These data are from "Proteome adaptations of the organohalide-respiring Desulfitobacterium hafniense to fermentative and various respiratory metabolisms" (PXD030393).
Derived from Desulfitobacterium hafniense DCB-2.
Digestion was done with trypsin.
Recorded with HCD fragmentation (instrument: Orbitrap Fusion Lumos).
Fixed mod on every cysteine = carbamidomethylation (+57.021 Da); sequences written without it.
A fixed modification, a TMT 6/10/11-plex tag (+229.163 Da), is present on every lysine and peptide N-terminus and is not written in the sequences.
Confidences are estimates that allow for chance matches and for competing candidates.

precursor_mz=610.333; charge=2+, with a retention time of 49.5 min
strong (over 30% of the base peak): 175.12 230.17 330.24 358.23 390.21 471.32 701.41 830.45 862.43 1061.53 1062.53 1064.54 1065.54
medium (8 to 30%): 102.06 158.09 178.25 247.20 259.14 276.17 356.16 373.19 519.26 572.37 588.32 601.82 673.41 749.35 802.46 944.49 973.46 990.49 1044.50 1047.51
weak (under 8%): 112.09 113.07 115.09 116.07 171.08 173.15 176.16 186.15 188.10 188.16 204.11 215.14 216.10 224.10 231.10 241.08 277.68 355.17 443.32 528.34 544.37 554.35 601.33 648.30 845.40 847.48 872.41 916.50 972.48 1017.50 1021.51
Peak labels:
358.23 → b1
230.17 → tag ion
175.12 → y1
701.41 → b4
862.43 → y7
830.45 → b5
390.21 → y3
330.24 → a1
471.32 → b2
572.37 → b3
519.26 → y4
749.35 → y6
944.49 → b6
158.09 → y1-NH3
259.14 → y2-NH3
802.46 → a5
373.19 → y3-NH3
276.17 → y2
673.41 → a4
102.06 → imm E
601.82 → parent-NH3++
231.10 → internal TE
601.33 → parent-H2O++
443.32 → a2
916.50 → a6
648.30 → y5
112.09 → imm R-NH3
216.10 → internal NT
554.35 → b3-H2O
544.37 → a3
845.40 → y7-NH3
215.14 → internal LT
188.10 → internal NT-CO
Leading candidate: QLTEENTR
Certainty: near certain, 99%
Chemical formula: C47[13C]4H87N14[15N]O19
Theoretical neutral mass: 1218.6407 Da
Share of listed intensity explained: 58%
Cleavages seen: 7 of 7
Protein match: Flagellar M-ring protein (Dhaf_4150, B8FTR6)
Taxon: Desulfitobacterium hafniense
Neutral mass: 1218.651 Da
Stretches of unproven order: none